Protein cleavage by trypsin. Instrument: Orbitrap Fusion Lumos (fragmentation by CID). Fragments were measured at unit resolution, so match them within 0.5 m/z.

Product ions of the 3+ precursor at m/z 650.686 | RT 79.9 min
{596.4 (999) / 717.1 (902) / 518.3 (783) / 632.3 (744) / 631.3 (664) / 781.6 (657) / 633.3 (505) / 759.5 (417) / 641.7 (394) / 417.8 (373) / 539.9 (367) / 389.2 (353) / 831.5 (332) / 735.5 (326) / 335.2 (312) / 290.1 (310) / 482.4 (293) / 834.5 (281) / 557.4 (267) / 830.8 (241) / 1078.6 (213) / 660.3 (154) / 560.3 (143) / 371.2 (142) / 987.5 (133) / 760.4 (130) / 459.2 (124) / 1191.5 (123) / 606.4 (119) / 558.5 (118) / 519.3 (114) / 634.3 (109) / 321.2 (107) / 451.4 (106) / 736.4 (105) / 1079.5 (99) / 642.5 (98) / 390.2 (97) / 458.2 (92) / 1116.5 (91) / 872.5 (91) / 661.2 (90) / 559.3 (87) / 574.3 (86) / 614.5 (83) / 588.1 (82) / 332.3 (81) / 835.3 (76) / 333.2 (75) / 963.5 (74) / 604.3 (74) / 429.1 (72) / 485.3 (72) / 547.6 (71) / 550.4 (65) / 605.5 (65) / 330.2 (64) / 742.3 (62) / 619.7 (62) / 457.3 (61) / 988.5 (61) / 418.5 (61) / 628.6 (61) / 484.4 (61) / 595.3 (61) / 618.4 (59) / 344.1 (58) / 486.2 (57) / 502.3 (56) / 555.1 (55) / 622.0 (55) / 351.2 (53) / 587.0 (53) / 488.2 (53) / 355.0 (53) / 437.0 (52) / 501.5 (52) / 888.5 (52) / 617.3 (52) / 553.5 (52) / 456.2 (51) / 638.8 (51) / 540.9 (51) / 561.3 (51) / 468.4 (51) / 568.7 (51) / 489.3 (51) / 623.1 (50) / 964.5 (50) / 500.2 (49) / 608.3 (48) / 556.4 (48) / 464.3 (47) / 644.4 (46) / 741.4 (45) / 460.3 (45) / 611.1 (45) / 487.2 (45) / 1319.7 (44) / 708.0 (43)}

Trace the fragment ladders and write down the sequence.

Neutral precursor mass: 1949.036 Da, from m/z 650.686 at charge 3+.

y series, reading in from the C-terminus, initial value water plus a proton (19.018):
y2 290.1: +271.1 = possibly D + R (order not shown)
y3 389.2: +99.1 = V
y4 518.3: +129.1 = E
y5 631.3: +113.0 = L/I
y6 759.5: +128.2 = Q
y7 872.5: +113.0 = L/I
y8 987.5: +115.0 = D
y9 1116.5: +129.0 = E
Between the last y ion and the whole peptide (MH+): 833.5 = possibly K(+304.21) + P, after taking off the terminal +304.21 (order not shown)

b series from the N-terminal end, starting value H+ (1.007):
b? 606.4: +605.4 = possibly D + W, after taking off the terminal +304.21 (order not shown)
b? 735.5: +129.1 = E
b? 834.5: +99.0 = V
b? 963.5: +129.0 = E
b? 1078.6: +115.1 = D
b? 1191.5: +112.9 = L/I
b? 1319.7: +128.2 = Q

Combined: <605.4>EVEDLQLEV<271.1>. These steps give only the mass of each gap. I and L are not distinguished.

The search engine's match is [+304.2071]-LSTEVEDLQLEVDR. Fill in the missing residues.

605.4: [+304.2071]-LST, 605.371 by calculation
271.1: DR, 271.128 by calculation
Calculated mass 1949.028 Da; observed 1949.036 Da.

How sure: almost certain, 99%
Ion assignments: 290.1 y2 | 389.2 y3 | 518.3 y4 | 631.3 y5 | 759.5 y6 | 872.5 y7 | 437.0 y7²⁺ | 987.5 y8 | 1116.5 y9 | 608.3 y10²⁺ | 606.4 b3 | 735.5 b4 | 834.5 b5 | 417.8 b5²⁺ | 963.5 b6 | 482.4 b6²⁺ | 1078.6 b7 | 539.9 b7²⁺ | 1191.5 b8 | 596.4 b8²⁺ | 1319.7 b9 | 660.3 b9²⁺ | 717.1 b10²⁺ | 781.6 b11²⁺ | 830.8 b12²⁺ | 888.5 b13²⁺ | 371.2 y3-H2O | 500.2 y4-H2O | 741.4 y6-H2O | 742.3 y6-NH3 | 390.2 y3 iso1 | 519.3 y4 iso1 | 736.4 b4 iso1 | 760.4 y6 iso1 | 835.3 b5 iso1 | 964.5 b6 iso1 | 988.5 y8 iso1 | 1079.5 b7 iso1